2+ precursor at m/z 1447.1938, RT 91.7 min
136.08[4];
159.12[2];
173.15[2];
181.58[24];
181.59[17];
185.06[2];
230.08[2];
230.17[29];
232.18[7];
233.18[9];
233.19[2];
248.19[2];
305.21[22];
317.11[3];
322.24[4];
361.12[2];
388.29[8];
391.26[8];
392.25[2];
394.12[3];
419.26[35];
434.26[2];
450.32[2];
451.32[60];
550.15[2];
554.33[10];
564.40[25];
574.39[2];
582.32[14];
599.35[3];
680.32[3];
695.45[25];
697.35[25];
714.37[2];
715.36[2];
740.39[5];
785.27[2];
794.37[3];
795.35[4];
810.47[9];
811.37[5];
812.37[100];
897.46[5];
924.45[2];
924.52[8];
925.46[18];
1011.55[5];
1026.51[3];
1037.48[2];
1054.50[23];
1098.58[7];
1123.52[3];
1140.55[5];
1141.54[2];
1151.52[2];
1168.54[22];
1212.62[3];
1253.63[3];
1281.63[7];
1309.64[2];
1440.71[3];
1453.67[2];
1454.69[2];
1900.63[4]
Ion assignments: 812.37 [b4], 451.32 [y1], 419.26 [b1], 695.45 [y3], 564.40 [y2], 697.35 [b3], 1054.50 [b6], 305.21 [intact tag], 1168.54 [b7], 925.46 [b5], 582.32 [b2], 554.33 [a2], 810.47 [y4], 391.26 [a1], 924.52 [y5], 1281.63 [b8], 1098.58 [y7], 897.46 [a5], 1011.55 [y6], 1140.55 [a7], 795.35 [b4-NH3], 136.08 [Y immonium], 794.37 [b4-H2O], 1440.71 [y10], 1212.62 [y8], 1253.63 [a8], 317.11 [int(SND)], 394.12 [int(YDD)], 1026.51 [a6], 680.32 [b3-NH3], 1453.67 [b10], 1037.48 [b6-NH3], 1151.52 [b7-NH3], 230.08 [int(DN)], 361.12 [int(NDM)], 1309.64 [y9-NH3]
Putative peptide: [TMTpro]-NYDDIENLGDNNNSSNDMLK[TMTpro] - confident
Calculated monoisotopic mass: 2892.3693 Da
Precursor error: +1.3 ppm
Intensity explained: 76%
Backbone bonds with an ion: 17 of 19
Protein: protein-serine/threonine phosphatase (PF3D7_1138500, Q8IHY0)
Stretches of unproven order: G9-D10

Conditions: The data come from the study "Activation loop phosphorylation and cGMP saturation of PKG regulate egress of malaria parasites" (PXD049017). Material from Plasmodium falciparum 3D7 was analysed. Conditions of this sample: strain: 3D7; material: schizonts; treatment: compound 2 for 2 h then washout for 15 min; extract: phosphopeptides (SMOAC TiO2 and Fe-NTA), high pH reversed-phase fraction; tmt mix: PKG-GFP control, pkg T695A and pkg T695E lines (rapamycin treated), 3 biological x 2 technical replicates; fraction: 4. Cleavage enzyme: trypsin. Fragmentation was carried out by HCD, with Orbitrap Eclipse as the instrument.